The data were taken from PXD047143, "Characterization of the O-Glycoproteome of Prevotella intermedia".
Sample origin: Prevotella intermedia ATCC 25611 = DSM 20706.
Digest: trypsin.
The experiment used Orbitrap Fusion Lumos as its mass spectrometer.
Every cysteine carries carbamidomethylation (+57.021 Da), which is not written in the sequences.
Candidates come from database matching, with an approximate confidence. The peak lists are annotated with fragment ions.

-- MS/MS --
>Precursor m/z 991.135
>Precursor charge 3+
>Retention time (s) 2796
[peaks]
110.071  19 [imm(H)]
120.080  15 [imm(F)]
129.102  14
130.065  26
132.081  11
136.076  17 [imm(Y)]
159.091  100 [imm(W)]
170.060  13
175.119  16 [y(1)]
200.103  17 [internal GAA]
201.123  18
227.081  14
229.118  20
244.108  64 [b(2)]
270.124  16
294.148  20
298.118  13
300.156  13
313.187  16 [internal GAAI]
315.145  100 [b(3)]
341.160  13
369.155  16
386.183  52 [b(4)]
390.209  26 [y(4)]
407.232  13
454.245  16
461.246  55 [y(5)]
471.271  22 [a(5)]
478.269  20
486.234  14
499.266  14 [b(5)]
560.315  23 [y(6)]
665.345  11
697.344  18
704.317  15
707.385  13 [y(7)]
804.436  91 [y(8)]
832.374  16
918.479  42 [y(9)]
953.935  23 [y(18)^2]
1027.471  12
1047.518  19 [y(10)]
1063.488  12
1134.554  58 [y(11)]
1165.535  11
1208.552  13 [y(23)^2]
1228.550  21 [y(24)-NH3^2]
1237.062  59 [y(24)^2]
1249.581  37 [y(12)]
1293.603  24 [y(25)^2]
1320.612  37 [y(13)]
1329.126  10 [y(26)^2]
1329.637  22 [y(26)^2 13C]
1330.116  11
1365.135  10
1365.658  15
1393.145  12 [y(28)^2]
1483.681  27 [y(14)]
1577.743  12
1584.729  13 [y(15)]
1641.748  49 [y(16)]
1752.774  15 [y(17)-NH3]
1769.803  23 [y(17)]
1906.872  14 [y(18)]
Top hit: WGAAIGSGFAFHQGTYADSENPFVAGSAR (probable)
Mods: none; Chemical formula: C134H187N37O41; Calculated mass: 2970.3685 Da; Bonds covered: 22 of 28; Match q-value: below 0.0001; Neutral mass: 2970.383 Da